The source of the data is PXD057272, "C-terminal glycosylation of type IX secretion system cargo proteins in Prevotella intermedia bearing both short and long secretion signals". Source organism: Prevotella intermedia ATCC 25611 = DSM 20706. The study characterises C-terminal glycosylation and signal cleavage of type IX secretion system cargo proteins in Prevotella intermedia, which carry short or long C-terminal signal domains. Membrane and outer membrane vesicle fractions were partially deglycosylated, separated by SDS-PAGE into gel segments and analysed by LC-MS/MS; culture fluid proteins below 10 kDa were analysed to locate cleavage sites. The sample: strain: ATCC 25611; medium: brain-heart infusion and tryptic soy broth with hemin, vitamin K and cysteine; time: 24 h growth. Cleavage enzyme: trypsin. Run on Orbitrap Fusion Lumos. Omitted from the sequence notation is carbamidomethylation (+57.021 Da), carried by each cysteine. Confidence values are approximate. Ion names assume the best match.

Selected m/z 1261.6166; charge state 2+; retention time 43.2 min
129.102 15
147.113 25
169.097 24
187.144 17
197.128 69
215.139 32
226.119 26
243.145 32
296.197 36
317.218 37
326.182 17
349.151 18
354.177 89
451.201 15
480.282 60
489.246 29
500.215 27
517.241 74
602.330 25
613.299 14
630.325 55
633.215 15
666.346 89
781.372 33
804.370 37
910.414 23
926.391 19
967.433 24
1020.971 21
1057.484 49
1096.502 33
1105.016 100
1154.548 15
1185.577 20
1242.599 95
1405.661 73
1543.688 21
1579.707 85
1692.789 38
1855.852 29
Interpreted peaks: no ion series assigned
Suggested sequence: not identified
Measured neutral mass: 2521.219 Da